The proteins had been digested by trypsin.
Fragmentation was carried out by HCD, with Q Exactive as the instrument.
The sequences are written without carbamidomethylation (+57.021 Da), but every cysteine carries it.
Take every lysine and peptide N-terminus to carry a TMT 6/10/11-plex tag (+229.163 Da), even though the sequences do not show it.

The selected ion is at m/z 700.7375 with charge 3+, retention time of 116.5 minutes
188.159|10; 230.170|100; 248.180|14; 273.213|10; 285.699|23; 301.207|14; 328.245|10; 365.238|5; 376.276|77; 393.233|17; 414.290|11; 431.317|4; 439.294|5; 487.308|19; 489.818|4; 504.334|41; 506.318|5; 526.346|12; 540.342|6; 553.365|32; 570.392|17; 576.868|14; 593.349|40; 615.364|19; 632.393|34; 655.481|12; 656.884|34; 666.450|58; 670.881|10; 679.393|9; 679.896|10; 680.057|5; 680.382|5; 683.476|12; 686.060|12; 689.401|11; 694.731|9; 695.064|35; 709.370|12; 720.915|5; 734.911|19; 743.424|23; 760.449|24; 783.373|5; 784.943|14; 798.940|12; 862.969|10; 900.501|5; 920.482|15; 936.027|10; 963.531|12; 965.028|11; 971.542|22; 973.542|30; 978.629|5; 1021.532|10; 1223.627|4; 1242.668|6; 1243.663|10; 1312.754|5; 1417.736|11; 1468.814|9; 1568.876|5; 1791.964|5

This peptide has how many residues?
The peptide has 14 residues.

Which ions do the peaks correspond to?
376.276 -> y1 +K, 504.334 -> y2 +Q, 632.393 -> y3 +Q, 760.449 -> y4 +Q, 920.482 -> y5 +C, 1021.532 -> y6 +T, 1223.627 -> y8 +TT, 1417.736 -> y10 +PP, 709.370 -> y10++, 900.501 -> y13++ +LRL, 301.207 -> b1 +A, 414.290 -> b2 +L, 570.392 -> b3 +R, 285.699 -> b3++, 683.476 -> b4 +L, 439.294 -> b6++ +PP, 978.629 -> b7 +T, 489.818 -> b7++, 540.342 -> b8++ +T, 670.881 -> b10++ +TC, 1468.814 -> b11 +Q, 734.911 -> b11++, 798.940 -> b12++ +Q, 862.969 -> b13++ +Q, 487.308 -> y2-NH3, 615.364 -> y3-NH3, 743.424 -> y4-NH3, 553.365 -> b3-NH3, 666.450 -> b4-NH3, 273.213 -> a1, 655.481 -> a4, 694.731 -> p-H2O+++, 695.064 -> p-NH3+++, 230.170 -> whole tag

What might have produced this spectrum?
ALRLPPTTTCQQQK (prob. 99%)

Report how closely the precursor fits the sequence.
The m/z should be 700.7382 in theory, so the error is -1.0 ppm.